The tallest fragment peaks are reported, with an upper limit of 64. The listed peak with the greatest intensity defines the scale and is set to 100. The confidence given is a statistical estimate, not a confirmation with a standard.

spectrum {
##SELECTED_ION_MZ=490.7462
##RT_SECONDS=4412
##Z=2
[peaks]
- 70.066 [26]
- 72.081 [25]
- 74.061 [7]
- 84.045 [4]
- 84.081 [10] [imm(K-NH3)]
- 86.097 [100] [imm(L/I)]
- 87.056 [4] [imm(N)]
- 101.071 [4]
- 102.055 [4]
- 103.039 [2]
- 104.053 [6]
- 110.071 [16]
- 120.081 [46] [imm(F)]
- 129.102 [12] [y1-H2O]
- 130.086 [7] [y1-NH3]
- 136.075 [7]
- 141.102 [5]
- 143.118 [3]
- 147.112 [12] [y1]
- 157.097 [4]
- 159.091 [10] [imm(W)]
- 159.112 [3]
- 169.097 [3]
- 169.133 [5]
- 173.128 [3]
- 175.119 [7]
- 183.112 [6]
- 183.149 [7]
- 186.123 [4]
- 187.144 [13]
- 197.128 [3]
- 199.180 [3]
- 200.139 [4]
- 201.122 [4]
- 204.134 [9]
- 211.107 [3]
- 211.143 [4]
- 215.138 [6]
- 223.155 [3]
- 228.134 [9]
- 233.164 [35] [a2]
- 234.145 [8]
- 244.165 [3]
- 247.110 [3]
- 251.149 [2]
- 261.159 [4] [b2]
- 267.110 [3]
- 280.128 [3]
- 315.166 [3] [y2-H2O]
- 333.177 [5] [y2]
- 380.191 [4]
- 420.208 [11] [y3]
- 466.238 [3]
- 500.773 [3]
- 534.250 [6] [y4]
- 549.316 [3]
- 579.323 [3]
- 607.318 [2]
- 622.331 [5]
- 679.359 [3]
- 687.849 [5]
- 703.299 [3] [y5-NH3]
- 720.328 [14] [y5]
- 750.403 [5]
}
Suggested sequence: FIWNSE[Carbamidomethyl]K - 0.75

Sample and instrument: Species sampled: Mus musculus. Recorded for this sample: genotype: wild type. The proteins had been digested by trypsin. Spectra were acquired by HCD fragmentation; the instrument was Q Exactive Plus.